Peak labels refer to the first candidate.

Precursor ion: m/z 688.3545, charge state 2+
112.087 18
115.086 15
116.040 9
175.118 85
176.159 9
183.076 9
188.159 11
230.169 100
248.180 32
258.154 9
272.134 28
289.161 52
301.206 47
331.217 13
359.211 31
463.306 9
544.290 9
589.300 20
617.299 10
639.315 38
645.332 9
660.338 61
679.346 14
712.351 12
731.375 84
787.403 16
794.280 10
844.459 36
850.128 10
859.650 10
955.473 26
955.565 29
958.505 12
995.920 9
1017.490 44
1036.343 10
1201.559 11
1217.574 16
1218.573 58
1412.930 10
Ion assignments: {"175.118": "y1 +R", "289.161": "y2 +N", "645.332": "y5 +INE", "787.403": "y7 +AA", "1017.490": "y9 +TE", "359.211": "b1 +[+229.1629]-E", "589.300": "b3 +TE", "660.338": "b4 +A", "731.375": "b5 +A", "844.459": "b6 +I", "958.505": "b7 +N", "272.134": "y2-NH3", "331.217": "a1", "679.346": "p-H2O++", "112.087": "R-NH3 immonium", "230.169": "whole tag"}
First choice: [+229.1629]-ETEAAINENR
Estimated confidence: near certain
Mods: a TMT 6/10/11-plex tag on the N-terminus | Molecular formula: C53[13C]4H95N16[15N]O22 | Calculated mass: 1374.6942 Da | Precursor error: +0.2 ppm | Intensity explained: 60% | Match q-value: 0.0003

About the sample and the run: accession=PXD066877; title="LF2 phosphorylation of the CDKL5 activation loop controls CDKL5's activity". The biological source of the sample is Chlamydomonas reinhardtii. Experimental condition: method: TMT 6-plex, Q Exactive Plus. The enzyme used for digestion was trypsin. Which fragmentation method? HCD.